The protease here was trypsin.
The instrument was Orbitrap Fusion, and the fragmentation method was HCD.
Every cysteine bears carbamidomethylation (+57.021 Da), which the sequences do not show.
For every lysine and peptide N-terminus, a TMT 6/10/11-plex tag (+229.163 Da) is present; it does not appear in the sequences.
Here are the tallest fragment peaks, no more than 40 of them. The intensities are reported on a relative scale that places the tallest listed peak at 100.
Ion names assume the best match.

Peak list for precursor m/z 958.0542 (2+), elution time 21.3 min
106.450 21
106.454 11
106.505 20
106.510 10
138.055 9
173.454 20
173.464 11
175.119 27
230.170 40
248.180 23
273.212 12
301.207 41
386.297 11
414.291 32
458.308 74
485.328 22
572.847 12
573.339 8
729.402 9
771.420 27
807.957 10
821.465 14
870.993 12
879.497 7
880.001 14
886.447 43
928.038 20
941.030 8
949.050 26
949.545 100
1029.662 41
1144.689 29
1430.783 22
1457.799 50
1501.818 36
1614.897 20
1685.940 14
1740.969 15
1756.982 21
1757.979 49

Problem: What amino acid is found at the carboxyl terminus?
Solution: R = arginine.

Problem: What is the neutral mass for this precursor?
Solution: 1914.094 Da, which is the difference m/z − 1.00728 multiplied by 2.

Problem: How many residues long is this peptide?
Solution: Residues: 14.

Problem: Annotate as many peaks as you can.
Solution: y1 +R = 175.119, y4 +AIV = 458.308, y5 +D = 573.339, y7 +VK = 1029.662, y8 +D = 1144.689, y8++ = 572.847, y11 +GND = 1430.783, y12 +A = 1501.818, y13 +I = 1614.897, y13++ = 807.957, b1 +A = 301.207, b2 +I = 414.291, b3 +A = 485.328, b6 +GND = 771.420, b7 +D = 886.447, b10 +VKD = 1457.799, b10++ = 729.402, b12++ +AI = 821.465, b13++ +V = 870.993, a1 = 273.212, a2 = 386.297, prec-H2O++ = 949.050, prec-NH3++ = 949.545, cleaved tag = 230.170

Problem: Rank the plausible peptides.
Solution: AIAGNDDVKDAIVR (firm)

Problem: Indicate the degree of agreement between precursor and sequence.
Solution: The mass error is -0.1 ppm, as the calculated m/z is 958.0543.

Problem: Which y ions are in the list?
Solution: y1, y4, y5, y7, y8, y11, y12 and y13.

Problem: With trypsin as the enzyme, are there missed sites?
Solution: Yes; the enzyme missed 1, after K9.